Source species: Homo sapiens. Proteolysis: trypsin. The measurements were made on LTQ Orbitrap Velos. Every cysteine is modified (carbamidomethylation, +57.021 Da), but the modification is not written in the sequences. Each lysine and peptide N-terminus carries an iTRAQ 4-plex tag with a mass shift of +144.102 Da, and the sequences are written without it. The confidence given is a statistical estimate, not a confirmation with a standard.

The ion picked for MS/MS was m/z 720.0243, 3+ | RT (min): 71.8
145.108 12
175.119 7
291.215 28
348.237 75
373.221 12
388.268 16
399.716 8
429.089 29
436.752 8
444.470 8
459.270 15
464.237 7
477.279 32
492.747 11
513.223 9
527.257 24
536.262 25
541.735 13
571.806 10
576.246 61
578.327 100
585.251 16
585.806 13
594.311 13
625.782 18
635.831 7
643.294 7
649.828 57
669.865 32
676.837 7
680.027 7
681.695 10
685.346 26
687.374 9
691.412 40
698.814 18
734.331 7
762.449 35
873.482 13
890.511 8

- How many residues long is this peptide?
  Residue count: 17.

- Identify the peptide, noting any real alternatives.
  LDS[+79.9663]RAEEGSVQAITEGK, 99%

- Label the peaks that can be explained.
  291.215 -> y1 | 348.237 -> y2 | 477.279 -> y3 | 578.327 -> y4 | 691.412 -> y5 | 762.449 -> y6 | 890.511 -> y7 | 373.221 -> b2 | 513.223 -> b7^2 | 541.735 -> b8^2 | 585.251 -> b9^2 | 698.814 -> b11^2 | 734.331 -> b12^2 | 459.270 -> y3-18 | 873.482 -> y7-17 | 436.752 -> y7-18^2 | 399.716 -> b6-98^2 | 464.237 -> b7-98^2 | 492.747 -> b8-98^2 | 536.262 -> b9-98^2 | 576.246 -> b9-18^2 | 625.782 -> b10-18^2 | 649.828 -> b11-98^2 | 685.346 -> b12-98^2 | 687.374 -> precursor-98^3 | 145.108 -> intact tag